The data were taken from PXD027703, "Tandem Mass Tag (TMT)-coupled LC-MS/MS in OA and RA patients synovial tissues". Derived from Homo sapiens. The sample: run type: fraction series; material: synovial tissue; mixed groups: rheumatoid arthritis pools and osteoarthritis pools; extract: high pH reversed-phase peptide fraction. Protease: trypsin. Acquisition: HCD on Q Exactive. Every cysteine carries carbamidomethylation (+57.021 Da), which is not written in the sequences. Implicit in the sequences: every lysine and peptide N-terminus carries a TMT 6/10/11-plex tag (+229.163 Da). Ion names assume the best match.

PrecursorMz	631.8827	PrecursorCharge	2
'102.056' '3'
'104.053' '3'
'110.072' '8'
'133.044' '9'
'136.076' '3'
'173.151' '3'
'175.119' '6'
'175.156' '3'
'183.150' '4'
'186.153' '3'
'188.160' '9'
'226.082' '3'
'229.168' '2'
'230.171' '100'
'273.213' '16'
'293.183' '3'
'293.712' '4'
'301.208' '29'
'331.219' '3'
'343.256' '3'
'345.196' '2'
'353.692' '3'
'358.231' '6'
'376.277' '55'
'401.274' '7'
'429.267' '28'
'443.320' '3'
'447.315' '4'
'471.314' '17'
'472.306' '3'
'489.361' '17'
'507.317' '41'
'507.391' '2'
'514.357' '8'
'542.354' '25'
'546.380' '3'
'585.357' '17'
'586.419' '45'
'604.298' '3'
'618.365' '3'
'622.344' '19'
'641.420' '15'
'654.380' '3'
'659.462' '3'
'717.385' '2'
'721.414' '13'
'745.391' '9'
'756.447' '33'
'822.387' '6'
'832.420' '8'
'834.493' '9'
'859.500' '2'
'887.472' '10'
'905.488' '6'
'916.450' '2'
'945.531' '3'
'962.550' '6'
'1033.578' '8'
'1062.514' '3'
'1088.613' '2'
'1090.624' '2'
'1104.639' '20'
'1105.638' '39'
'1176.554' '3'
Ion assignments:
y1+	376.277
y2+	507.317
y3+	622.344
y4+	721.414
y5+	834.493
y6+	962.550
b1+	301.208
b2+	429.267
b3+	542.354
b4+	641.420
b5+	756.447
y6-NH3+	945.531
a1+	273.213
a2+	401.274
a3+	514.357
immonium M	104.053
cleaved tag	230.171
Possible identities:
* AQLVDMK, 0.99
Modifications: only the fixed ones | Chemical formula: C50[13C]8H101N11[15N]2O15S | Matched intensity: 56% | Bonds covered: 6 of 6 | Source protein: Fibrinogen alpha chain (FGA, P02671) | Residues: 161-167 | Taxon: Homo sapiens | Measured neutral mass: 1261.751 Da | Stretches of unproven order: none
Apparently also in the isolation window: AGLNCSTENMPIK/3 at m/z 631.67, with b2+ 358.231, b3+ 471.314, y2+ 489.361, b4+ 585.357, b5+ 745.391, b6+ 832.420, b8+ 1062.514, b9+ 1176.554